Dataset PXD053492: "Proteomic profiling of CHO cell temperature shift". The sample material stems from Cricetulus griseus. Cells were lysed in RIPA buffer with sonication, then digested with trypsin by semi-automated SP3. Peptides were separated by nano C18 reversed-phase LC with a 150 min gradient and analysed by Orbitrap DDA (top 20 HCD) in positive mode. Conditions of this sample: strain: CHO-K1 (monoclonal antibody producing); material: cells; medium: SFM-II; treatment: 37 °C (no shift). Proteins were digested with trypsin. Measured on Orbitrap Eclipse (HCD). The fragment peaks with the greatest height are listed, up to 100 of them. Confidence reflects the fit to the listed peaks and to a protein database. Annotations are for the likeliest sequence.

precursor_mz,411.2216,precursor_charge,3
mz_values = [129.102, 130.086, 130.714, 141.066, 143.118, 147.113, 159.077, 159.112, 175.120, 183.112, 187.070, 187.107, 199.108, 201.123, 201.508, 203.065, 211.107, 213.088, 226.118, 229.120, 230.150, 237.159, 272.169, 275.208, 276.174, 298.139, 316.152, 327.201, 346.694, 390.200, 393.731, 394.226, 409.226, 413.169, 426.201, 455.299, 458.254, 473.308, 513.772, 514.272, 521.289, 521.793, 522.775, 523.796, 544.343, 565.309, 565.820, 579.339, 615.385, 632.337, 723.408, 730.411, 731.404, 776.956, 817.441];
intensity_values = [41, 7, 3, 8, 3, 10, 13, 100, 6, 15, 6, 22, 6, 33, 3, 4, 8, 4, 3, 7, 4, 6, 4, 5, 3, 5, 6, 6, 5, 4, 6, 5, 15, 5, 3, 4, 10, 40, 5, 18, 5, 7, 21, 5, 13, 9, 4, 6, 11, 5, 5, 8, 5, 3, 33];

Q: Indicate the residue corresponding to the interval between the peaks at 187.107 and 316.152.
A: The residue matching the gap of 129.045 is glutamate (E), residue mass 129.043.

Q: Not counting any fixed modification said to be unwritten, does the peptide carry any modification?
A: No, there is none to report.

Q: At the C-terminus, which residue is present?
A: Lysine, symbol K.

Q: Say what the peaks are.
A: a2 159.112 | y1-H2O 129.102 | y4 473.308 | int(VE-CO) 201.123 | y8 817.441 | b2 187.107 | y10-H2O^2 514.272 | y8^2 409.226 | int(DA-CO) 159.077 | y5 544.343 | y6 615.385 | y1 147.113 | y7 730.411 | int(VE-H2O) 211.107 | int(VE) 229.120 | y1-NH3 130.086 | int(PT) 199.108 | y4^2 237.159 | b3 316.152 | int(DA) 187.070 | int(PTK) 327.201 | y2 275.208 | b3-H2O 298.139 | y4-H2O 455.299 | int(TK) 230.150 | int(SD) 203.065

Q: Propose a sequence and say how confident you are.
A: SVEVSDAAPTKK (near certain)

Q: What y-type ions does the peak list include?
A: y1, y2, y4, y5, y6, y7 and y8.

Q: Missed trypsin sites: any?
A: The sequence shows 1: after K11.

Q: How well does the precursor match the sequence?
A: Against the calculated m/z of 411.2225, the error is -2.1 ppm.

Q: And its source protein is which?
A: Nucleolar GTP-binding protein 2 (Gnl2, G3HE17), residues 645 to 656.